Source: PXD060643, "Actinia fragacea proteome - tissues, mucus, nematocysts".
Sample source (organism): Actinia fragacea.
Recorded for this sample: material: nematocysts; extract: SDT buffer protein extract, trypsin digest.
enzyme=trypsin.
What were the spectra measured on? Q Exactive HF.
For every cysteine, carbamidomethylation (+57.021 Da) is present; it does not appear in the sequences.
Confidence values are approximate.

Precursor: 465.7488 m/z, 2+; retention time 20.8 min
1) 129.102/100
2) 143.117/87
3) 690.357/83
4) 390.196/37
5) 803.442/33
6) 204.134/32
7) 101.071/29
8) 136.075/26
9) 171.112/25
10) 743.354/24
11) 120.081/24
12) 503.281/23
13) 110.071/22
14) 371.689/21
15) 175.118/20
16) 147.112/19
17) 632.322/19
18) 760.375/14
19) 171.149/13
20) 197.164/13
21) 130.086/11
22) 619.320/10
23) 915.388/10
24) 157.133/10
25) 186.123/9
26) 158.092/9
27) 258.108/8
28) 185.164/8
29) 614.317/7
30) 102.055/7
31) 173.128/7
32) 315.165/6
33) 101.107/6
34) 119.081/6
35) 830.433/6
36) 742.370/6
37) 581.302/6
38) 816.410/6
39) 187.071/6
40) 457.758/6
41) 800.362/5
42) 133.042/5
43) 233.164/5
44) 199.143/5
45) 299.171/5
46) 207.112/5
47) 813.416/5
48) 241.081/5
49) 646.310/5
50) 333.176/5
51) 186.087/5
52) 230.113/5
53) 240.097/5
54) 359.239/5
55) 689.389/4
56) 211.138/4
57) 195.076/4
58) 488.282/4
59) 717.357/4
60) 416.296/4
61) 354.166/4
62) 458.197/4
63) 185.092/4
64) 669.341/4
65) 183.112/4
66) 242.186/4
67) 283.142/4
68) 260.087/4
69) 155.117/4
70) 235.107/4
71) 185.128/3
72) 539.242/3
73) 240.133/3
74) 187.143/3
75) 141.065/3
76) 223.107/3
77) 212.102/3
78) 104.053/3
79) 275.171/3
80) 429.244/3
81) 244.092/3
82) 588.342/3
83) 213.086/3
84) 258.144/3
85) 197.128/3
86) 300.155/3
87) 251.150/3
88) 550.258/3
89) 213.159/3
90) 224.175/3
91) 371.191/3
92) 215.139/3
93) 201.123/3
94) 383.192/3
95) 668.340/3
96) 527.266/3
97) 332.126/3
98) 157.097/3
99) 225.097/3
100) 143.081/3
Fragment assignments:
  101.071 immonium Q
  101.107 immonium K
  102.055 immonium E
  129.102 y1-H2O
  130.086 y1-NH3
  143.117 a2
  147.112 y1
  171.112 b2
  186.123 y2-H2O
  204.134 y2
  244.092 int(GEG)
  299.171 b3
  300.155 int(EIG)
  315.165 y3-H2O
  333.176 y3
  371.191 int(LQE)
  371.689 y7-H2O^2
  390.196 y4
  503.281 y5
  614.317 y6-H2O
  632.322 y6
  742.370 y7-H2O
  743.354 y7-NH3
  760.375 y7
Candidate peptides: {"GLQEIGEGK": "99%"}
PTMs: none
Error: +1.3 ppm
Share of listed intensity explained: 48%
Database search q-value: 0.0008
Protein: UDP-N-acetylglucosamine diphosphorylase (LOC116307866, A0A6P8J369)
Measured neutral mass: 929.483 Da
Order taken from the database: G1-L2